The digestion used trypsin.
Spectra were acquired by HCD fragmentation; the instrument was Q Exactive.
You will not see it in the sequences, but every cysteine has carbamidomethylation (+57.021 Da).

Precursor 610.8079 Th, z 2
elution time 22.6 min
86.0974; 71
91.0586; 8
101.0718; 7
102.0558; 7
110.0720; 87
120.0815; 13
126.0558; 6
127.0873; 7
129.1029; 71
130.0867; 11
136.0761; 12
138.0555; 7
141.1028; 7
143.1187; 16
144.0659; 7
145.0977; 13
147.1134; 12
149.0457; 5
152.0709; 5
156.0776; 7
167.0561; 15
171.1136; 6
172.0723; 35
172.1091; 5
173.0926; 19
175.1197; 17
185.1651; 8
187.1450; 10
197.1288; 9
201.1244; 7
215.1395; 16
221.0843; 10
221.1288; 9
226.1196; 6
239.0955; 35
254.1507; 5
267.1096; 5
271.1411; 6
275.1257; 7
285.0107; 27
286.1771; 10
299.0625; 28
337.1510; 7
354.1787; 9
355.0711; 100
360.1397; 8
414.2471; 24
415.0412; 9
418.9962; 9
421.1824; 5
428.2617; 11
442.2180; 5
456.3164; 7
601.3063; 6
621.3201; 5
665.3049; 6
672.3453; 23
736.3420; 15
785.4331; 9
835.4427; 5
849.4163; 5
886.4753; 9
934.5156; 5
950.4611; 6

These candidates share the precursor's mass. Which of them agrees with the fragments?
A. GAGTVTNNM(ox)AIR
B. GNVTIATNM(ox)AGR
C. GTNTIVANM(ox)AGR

GNVTIATNM(ox)AGR, option B. Matching the b and y ions to the spectrum gives 1 for A, 6 for B and 1 for C.

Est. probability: 0.99
Annotation: imm. L/I 86.0974, b2 172.0723, y1 175.1197, b3 271.1411, b4-18 354.1787, y6-64 601.3063, y6 665.3049, y7-64 672.3453, y7 736.3420, y8-64 785.4331, y8 849.4163, y9-64 886.4753